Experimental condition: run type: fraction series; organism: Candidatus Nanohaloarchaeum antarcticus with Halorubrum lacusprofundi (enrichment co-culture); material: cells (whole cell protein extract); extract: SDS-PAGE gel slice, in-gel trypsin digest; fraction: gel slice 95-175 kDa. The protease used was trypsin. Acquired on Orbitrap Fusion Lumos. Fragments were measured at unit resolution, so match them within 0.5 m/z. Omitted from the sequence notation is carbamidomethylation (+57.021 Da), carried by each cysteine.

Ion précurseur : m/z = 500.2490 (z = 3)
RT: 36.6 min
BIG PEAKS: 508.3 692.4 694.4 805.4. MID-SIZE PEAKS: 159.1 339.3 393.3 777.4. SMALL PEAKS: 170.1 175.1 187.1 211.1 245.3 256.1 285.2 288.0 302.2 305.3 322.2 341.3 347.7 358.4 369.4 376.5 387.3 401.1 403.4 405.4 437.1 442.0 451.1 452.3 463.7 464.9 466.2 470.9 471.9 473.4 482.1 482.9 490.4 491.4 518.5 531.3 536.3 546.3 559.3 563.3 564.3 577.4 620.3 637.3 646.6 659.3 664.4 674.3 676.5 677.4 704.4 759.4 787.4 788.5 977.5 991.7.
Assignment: KLYGDDLWDAFR (99%)
PTMs: none
Precursor error: -0.0 ppm
Intensity explained: 68%
Explained peaks: {"y1 +R": 175.1, "y2 +F": 322.2, "y3 +A": 393.3, "y4 +D": 508.3, "y5 +W": 694.4, "y5^2+": 347.7, "b3 +KLY": 405.4, "b5 +GD": 577.4, "b6 +D": 692.4, "b7 +L": 805.4, "b7^2+": 403.4, "b8 +W": 991.7, "y4-18": 490.4, "b3-18": 387.3, "b5-18": 559.3, "b6-18": 674.3, "b7-18": 787.4, "a7": 777.4, "W immonium": 159.1, "b7-18 iso1": 788.5}